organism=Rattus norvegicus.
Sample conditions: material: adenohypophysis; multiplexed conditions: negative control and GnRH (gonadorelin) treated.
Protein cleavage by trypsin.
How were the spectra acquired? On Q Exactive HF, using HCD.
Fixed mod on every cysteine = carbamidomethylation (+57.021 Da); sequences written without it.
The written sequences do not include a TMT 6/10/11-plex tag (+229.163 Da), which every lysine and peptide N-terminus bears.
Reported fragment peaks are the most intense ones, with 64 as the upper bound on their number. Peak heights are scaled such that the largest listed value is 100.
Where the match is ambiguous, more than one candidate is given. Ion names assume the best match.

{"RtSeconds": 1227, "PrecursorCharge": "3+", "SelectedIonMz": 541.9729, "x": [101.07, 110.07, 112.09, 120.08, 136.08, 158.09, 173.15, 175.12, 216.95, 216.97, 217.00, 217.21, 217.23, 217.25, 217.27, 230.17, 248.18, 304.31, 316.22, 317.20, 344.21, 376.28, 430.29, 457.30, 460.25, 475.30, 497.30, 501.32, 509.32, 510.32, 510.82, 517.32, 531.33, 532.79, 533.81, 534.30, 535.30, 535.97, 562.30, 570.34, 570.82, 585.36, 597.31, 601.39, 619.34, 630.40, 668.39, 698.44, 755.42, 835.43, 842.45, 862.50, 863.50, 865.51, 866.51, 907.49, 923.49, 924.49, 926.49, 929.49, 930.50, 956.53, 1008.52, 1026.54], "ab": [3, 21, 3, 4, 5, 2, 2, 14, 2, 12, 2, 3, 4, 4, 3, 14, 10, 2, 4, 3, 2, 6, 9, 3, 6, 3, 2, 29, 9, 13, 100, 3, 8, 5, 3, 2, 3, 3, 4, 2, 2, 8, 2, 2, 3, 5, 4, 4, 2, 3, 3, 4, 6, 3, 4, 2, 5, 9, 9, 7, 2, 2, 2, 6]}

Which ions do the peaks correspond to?
ion	m/z
imm. H	110.07
imm. R-NH3	112.09
y1-NH3	158.09
y1	175.12
cleaved tag	230.17
b1	317.20
b2	430.29
b3	501.32
y5	531.33
precursor-H2O³⁺	535.97
y11²⁺	562.30
y6	668.39
y7	755.42
y8	842.45
y9	929.49
b8	956.53
y10-H2O	1008.52
y10	1026.54

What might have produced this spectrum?
SLAPPSSSHTAIAR, high

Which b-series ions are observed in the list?
b1, b2, b3 and b8.

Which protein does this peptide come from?
Nuclear receptor co-repressor 2 (Ncor2, A0A0G2JU91), residues 1975 to 1988.

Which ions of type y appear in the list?
y1, y5, y6, y7, y8, y9, y10 and y11.

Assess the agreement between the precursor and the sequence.
That is an error of +1.6 ppm, since the calculated m/z is 541.9720.